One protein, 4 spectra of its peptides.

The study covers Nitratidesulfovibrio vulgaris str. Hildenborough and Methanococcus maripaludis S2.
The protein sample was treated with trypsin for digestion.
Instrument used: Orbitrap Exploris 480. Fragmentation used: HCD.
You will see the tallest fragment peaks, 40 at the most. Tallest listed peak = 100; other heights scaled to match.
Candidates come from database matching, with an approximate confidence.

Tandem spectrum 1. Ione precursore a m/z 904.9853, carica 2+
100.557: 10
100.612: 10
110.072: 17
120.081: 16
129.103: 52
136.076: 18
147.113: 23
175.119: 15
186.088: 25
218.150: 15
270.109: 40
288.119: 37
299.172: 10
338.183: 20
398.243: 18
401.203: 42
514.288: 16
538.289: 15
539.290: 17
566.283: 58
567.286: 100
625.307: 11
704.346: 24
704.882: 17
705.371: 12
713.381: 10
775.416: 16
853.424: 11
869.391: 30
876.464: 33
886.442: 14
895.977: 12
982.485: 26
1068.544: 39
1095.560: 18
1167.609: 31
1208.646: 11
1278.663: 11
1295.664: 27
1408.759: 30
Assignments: 147.113 (y1+ +K) | 218.150 (y2+ +A) | 625.307 (y5+ +FEM) | 853.424 (y7+ +LD) | 1068.544 (y9+ +SK) | 1167.609 (y10+ +V) | 1295.664 (y11+ +Q) | 1408.759 (y12+ +L) | 704.882 (y12++) | 288.119 (b3+ +DTA) | 401.203 (b4+ +I) | 514.288 (b5+ +L) | 129.103 (y1-H2O+) | 1278.663 (y11-NH3+) | 270.109 (b3-H2O+) | 895.977 (parent-H2O++) | 120.081 (F immonium)
Top hit: DTAILQVSKLDFEMAK, 0.99

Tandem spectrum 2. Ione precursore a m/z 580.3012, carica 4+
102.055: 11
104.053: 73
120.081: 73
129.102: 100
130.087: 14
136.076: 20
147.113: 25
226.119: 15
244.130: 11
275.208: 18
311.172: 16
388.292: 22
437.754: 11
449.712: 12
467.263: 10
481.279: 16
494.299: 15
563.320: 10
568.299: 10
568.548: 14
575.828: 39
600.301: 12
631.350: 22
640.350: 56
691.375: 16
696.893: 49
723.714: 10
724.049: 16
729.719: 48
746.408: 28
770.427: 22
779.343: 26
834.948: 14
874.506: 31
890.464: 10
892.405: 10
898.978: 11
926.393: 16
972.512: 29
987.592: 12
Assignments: 147.113 (y1+ +K) | 275.208 (y2+ +K) | 388.292 (y3+ +I) | 746.408 (y6+ +END) | 874.506 (y7+ +K) | 437.754 (y7++) | 987.592 (y8+ +L) | 494.299 (y8++) | 575.828 (y9++ +Y) | 640.350 (y10++ +E) | 696.893 (y11++ +L) | 770.427 (y12++ +F) | 834.948 (y13++ +E) | 898.978 (y14++ +Q) | 972.512 (y15++ +F) | 691.375 (y16+++ +K) | 729.719 (y17+++ +D) | 779.343 (b6+) | 129.102 (y1-H2O+) | 130.087 (y1-NH3+) | 631.350 (y10-H2O++) | 890.464 (y14-NH3++) | 244.130 (internal-DK) | 102.055 (E immonium) | 104.053 (M immonium) | 120.081 (F immonium) | 136.076 (Y immonium)
Top hit: MDKFQEFLEYLKENDIKK, 0.99

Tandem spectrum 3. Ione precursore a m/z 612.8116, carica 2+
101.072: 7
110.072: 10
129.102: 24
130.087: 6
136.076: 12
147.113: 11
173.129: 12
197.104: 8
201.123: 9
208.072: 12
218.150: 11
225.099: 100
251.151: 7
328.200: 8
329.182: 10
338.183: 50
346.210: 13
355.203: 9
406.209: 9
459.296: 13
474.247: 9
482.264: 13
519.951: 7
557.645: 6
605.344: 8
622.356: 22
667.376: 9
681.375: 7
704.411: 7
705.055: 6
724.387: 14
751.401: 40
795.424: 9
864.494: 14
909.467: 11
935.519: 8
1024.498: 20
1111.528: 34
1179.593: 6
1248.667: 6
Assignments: 147.113 (y1+ +K) | 482.264 (y4+ +YAT) | 724.387 (y6+ +IE) | 795.424 (y7+ +A) | 909.467 (y8+ +N) | 1024.498 (y9+ +D) | 1111.528 (y10+ +S) | 201.123 (b2+ +IS) | 129.102 (y1-H2O+) | 130.087 (y1-NH3+) | 173.129 (a2+) | 136.076 (Y immonium)
Top hit: ISDNAIEYATK, 0.99

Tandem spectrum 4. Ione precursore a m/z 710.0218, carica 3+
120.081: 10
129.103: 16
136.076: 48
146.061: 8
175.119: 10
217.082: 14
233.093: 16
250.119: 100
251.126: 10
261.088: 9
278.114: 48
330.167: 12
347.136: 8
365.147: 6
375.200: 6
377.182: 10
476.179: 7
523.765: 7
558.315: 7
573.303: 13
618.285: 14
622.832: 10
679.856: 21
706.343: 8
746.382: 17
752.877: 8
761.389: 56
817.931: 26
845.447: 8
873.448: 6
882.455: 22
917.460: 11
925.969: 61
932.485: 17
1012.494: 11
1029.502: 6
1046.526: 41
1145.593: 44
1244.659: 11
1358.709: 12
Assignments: 175.119 (y1+ +R) | 375.200 (y3+ +AE) | 618.285 (y5+ +NE) | 746.382 (y6+ +K) | 845.447 (y7+ +V) | 932.485 (y8+ +S) | 1046.526 (y9+ +N) | 523.765 (y9++) | 1145.593 (y10+ +V) | 573.303 (y10++) | 1244.659 (y11+ +V) | 622.832 (y11++) | 1358.709 (y12+ +N) | 679.856 (y12++) | 761.389 (y13++ +Y) | 817.931 (y14++ +I) | 882.455 (y15++ +E) | 925.969 (y16++ +S) | 278.114 (b2+ +NY) | 365.147 (b3+ +S) | 1029.502 (y9-NH3+) | 752.877 (y13-NH3++) | 873.448 (y15-H2O++) | 917.460 (y16-NH3++) | 261.088 (b2-NH3+) | 347.136 (b3-H2O+) | 476.179 (b4-H2O+) | 250.119 (a2+) | 217.082 (internal-SE) | 330.167 (internal-SEI) | 377.182 (internal-YNV) | 136.076 (Y immonium)
Top hit: NYSEIYNVVNSVKNEAER, 0.99

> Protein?
Metallopeptidase family M24:Xaa-Pro dipeptidase/Xaa-Pro aminopeptidase (MMP1204, Q6LXY9, Methanococcus maripaludis).

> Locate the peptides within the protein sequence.
MDKFQEFLEYLKENDIKK (1-18), DTAILQVSKLDFEMAK (48-63), ISDNAIEYATK (131-141), NYSEIYNVVNSVKNEAER (225-242).

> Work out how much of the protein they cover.
63 of 339 residues, which is 19%.